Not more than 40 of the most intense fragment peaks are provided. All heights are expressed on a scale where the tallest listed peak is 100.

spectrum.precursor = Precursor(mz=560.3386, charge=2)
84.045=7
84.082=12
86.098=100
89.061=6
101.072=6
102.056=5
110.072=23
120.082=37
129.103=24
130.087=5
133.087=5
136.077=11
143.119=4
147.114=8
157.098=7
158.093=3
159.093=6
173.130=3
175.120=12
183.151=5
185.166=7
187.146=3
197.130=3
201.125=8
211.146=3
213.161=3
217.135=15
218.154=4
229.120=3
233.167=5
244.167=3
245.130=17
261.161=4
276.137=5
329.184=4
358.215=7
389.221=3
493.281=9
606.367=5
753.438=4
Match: GVIPFIFQAK
Est. probability: 0.99
Mods: none
Calculated mass: 1118.6488 Da
Error: +12.3 ppm
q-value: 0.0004
Matched peaks: 86.098 is L/I immonium, 120.082 is F immonium, 129.103 is a2, 245.130 is int PF, 217.135 is int PF-CO, 84.082 is K-NH3 immonium, 493.281 is y4, 201.125 is y2-NH3, 147.114 is y1, 84.045 is Q-NH3 immonium, 157.098 is b2, 358.215 is int IPF, 185.166 is int VI-CO, 101.072 is Q immonium, 276.137 is int FQ, 606.367 is y5, 233.167 is int FI-CO, 130.087 is y1-NH3, 183.151 is int IP-CO, 218.154 is y2, 261.161 is int FI, 329.184 is y3-NH3, 753.438 is y6, 211.146 is int IP, 213.161 is int VI, 389.221 is int IFQ

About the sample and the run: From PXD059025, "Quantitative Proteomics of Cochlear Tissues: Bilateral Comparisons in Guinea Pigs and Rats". The study covers Rattus norvegicus and Cavia porcellus. Recorded for this sample: run type: fraction series; material: cochlea (whole tissue); health: healthy; extract: SDS-PAGE in-gel trypsin digest; fraction: gel slice 4. Proteins were subjected to digestion with trypsin. The peptide ions were fragmented by HCD; the mass spectrometer was Q Exactive.